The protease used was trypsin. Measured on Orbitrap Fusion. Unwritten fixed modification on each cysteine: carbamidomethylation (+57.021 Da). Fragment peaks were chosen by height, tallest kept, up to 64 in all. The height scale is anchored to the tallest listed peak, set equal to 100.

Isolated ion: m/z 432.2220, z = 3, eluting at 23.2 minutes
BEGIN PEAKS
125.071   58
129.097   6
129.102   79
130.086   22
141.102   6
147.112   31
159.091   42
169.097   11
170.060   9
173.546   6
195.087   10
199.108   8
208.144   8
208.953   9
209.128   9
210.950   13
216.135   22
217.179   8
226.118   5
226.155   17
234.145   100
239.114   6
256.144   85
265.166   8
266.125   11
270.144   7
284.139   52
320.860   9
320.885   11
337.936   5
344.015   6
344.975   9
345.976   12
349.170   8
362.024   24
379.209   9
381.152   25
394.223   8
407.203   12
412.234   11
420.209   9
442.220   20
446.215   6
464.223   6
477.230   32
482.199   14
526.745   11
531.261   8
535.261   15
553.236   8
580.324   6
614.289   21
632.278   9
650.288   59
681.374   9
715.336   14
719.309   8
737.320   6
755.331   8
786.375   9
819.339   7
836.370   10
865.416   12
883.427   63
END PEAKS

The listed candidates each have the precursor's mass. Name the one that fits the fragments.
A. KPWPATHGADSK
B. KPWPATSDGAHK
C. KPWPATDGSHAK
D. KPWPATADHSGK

Result: A, KPWPATHGADSK. Number of matched b and y ions: 16 for A, 11 for B, 11 for C and 11 for D.

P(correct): 0.99
Peak assignments: 129.102 [y1-H2O] | 130.086 [y1-NH3] | 141.102 [PA-CO internal] | 147.112 [y1] | 159.091 [imm. W] | 169.097 [PA internal] | 195.087 [HG internal] | 208.144 [b2-H2O] | 209.128 [b2-NH3] | 216.135 [y2-H2O] | 226.155 [b2] | 234.145 [y2] | 239.114 [TH internal] | 256.144 [PW-CO internal] | 266.125 [HGA internal] | 270.144 [PAT internal] | 284.139 [PW internal] | 349.170 [y3] | 381.152 [HGAD internal] | 394.223 [b3-H2O] | 407.203 [PATH internal] | 412.234 [b3] | 420.209 [y4] | 442.220 [y9²⁺] | 464.223 [PATHG internal] | 477.230 [y5] | 526.745 [y10-NH3²⁺] | 531.261 [b10²⁺] | 535.261 [y10²⁺] | 580.324 [b5] | 614.289 [y6] | 681.374 [b6] | 715.336 [y7] | 786.375 [y8] | 865.416 [y9-H2O] | 883.427 [y9]